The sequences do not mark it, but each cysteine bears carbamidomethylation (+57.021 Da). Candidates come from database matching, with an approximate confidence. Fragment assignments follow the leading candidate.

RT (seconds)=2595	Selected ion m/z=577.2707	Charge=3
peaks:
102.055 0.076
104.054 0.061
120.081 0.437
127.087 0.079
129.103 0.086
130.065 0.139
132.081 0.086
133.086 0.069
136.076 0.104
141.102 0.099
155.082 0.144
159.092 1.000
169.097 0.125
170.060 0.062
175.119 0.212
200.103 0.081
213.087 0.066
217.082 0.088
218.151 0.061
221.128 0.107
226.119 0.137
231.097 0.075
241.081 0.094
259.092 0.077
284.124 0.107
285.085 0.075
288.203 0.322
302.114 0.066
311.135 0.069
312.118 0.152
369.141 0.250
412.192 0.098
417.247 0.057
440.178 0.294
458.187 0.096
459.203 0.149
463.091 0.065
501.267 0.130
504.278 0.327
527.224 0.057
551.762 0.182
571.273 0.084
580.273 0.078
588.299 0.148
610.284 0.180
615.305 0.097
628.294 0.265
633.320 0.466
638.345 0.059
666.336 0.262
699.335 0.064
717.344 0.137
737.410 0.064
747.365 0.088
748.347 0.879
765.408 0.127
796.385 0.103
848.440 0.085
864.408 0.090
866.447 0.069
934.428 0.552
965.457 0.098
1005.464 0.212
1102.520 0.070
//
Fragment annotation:
m/z 102.055: a1
m/z 127.087: int. GP-CO
m/z 141.102: int. PA-CO
m/z 155.082: int. GP
m/z 159.092: imm. W
m/z 169.097: int. PA
m/z 175.119: y1
m/z 200.103: int. AGA
m/z 217.082: int. ES
m/z 226.119: int. GPA
m/z 231.097: a2
m/z 241.081: b2-H2O
m/z 259.092: b2
m/z 288.203: y2
m/z 302.114: int. WD
m/z 312.118: b3-H2O
m/z 369.141: b4-H2O
m/z 417.247: y3
m/z 440.178: b5-H2O
m/z 458.187: b5
m/z 459.203: y7-NH3++
m/z 504.278: y4
m/z 551.762: y9++
m/z 571.273: b6
m/z 580.273: y10++
m/z 610.284: b7-H2O
m/z 615.305: y5-H2O
m/z 628.294: b7
m/z 633.320: y5
m/z 748.347: y6
m/z 796.385: b9
m/z 934.428: y7
m/z 1005.464: y8
m/z 1102.520: y9
Call: EEAGALGPAWDESQ(deam)LR 0.99
Modified residues: deamidation on Q14
Molecular formula: C74H112N20O28
Cleavages seen: 12 of 15
Source protein: Hypoxia-inducible factor 1-alpha inhibitor (HIF1AN, Q9NWT6)
Location: 18-33
Measured neutral mass: 1728.790 Da
Stretches of unproven order: A3-A5

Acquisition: The sample analysed here came from Homo sapiens. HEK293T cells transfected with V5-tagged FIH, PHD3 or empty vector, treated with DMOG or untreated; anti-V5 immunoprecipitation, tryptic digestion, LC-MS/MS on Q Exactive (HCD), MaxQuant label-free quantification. Sample conditions: strain: HEK293T; medium: DMEM with 10% fetal calf serum and 2 mM glutamine; method: Q Exactive, HCD, label-free. The protease used was trypsin. Ion dissociation was performed by HCD.